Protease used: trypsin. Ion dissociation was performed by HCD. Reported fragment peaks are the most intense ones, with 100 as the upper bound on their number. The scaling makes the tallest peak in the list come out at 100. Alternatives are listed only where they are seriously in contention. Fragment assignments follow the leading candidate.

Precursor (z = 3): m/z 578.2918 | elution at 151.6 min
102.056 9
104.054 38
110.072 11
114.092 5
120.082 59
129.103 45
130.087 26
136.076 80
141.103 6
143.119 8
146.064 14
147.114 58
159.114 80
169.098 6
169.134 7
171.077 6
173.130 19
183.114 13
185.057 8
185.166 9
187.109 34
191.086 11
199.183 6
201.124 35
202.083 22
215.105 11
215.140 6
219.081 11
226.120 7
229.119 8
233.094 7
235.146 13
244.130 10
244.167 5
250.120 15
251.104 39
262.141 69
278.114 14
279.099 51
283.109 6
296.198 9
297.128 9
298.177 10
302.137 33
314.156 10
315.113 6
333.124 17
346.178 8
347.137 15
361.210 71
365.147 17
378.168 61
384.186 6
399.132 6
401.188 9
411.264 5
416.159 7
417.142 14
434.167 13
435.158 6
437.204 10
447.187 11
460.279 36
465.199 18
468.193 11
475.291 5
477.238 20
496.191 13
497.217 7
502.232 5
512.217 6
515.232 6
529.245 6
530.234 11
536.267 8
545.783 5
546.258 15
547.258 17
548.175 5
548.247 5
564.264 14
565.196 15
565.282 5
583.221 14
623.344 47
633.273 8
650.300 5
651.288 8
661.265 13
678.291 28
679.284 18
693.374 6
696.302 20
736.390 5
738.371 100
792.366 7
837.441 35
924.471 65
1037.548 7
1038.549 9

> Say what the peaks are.
imm. M at 104.054, y1-H2O at 129.103, y1-NH3 at 130.087, imm. Y at 136.076, y1 at 147.114, int. SV-CO at 159.114, int. SV-H2O at 169.098, int. SL-CO at 173.130, int. SL-H2O at 183.114, int. SV at 187.109, a2 at 191.086, int. SL at 201.124, int. SN at 202.083, int. VD at 215.105, b2 at 219.081, int. YS-H2O at 233.094, y2-H2O at 244.130, int. NY-CO at 250.120, int. YS at 251.104, y2 at 262.141, int. NY at 278.114, int. DY at 279.099, int. SVD at 302.137, b3-H2O at 315.113, b3 at 333.124, int. SNY-H2O at 347.137, y3 at 361.210, int. SNY at 365.147, int. VDY at 378.168, y4 at 460.279, int. SVDY at 465.199, a4 at 468.193, int. VDYV at 477.238, b4 at 496.191, b5 at 583.221, y5 at 623.344, b6-H2O at 678.291, b6-NH3 at 679.284, b6 at 696.302, y6 at 738.371, b7-NH3 at 792.366, y7 at 837.441, y8 at 924.471, y9 at 1037.548, y9 13C at 1038.549

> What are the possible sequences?
MSNYSLLSVDYVVDK (0.99)